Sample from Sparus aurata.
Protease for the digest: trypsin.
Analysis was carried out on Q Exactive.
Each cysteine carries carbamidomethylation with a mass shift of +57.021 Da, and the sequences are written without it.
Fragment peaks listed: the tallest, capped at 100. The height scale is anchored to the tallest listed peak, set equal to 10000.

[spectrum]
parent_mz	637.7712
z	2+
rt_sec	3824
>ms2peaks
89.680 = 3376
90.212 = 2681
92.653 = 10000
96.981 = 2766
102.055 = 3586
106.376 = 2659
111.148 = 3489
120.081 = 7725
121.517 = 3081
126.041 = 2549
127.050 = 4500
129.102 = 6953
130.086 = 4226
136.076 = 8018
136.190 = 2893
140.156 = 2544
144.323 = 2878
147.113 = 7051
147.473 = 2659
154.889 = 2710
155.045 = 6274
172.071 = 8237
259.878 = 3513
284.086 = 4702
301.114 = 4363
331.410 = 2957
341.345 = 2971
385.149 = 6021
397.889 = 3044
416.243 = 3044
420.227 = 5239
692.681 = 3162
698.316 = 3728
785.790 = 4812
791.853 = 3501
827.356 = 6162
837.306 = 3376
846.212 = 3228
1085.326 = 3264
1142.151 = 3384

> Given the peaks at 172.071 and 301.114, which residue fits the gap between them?
For a gap of 129.043, the match is glutamate (E), with residue mass 129.043.

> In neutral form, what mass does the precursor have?
With 1.00728 as the proton mass, (m/z − 1.00728) × 2 = 1273.528 Da.

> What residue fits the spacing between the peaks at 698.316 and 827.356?
A residue mass of 129.043, that of glutamate (E), matches the observed gap of 129.040.

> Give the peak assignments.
{"y1": 147.113, "y3": 420.227, "y5": 698.316, "y6": 827.356, "b2": 172.071, "b3": 301.114, "y1-H2O": 129.102, "y1-NH3": 130.086, "b2-NH3": 155.045, "b3-NH3": 284.086, "b7-H2O": 837.306, "imm E": 102.055, "imm F": 120.081, "imm Y": 136.076}

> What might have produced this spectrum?
GNEFEDYCLK
Confidence in the match: very high

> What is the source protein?
RNA helicase (LOC115578451, A0A671Z2Y9), residues 88 to 97 (shared; other genes: 2).

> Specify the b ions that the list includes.
b2 and b3.

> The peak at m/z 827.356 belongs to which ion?
m/z 827.356 corresponds to y6, i.e. the last 6 residues (EDYCLK), charge 1+.